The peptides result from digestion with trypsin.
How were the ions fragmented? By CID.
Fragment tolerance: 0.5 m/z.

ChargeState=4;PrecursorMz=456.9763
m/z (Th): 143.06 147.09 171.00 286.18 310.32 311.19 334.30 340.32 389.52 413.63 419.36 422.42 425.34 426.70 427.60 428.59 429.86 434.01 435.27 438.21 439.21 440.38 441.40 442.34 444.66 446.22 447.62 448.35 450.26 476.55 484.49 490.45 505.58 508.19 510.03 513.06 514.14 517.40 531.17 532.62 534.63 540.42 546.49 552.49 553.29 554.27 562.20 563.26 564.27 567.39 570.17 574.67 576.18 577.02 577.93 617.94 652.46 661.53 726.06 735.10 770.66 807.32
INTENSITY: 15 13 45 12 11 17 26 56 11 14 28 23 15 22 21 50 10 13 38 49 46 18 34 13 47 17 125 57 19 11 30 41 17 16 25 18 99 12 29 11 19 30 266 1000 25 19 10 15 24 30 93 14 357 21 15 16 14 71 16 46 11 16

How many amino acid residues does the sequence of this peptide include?
Residue count: 17.

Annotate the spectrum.
422.42 is y4 | 510.03 is y9^2+ | 567.39 is y10^2+ +D | 661.53 is y12^2+ +ST | 735.10 is y13^2+ +M[+15.9949] | 514.14 is y14^3+ +A | 552.49 is y15^3+ +D | 576.18 is y16^3+ +A | 171.00 is b2 +VA | 546.49 is y15-18^3+ | 570.17 is y16-18^3+

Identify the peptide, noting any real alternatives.
VADAM[+15.9949]STDLKFAHTSSK
Certainty: near certain, 99%
Alternative assignments: none found

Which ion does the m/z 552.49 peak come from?
Ion: y15^3+. m/z: 552.49. Corresponds to the last 15 residues (DAMSTDLKFAHTSSK), charge 3+.

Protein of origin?
Protein disulfide-isomerase (CGI_10011652, K1Q7T5), residues 166 to 182 (shared; other genes: 6).

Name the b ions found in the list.
b2.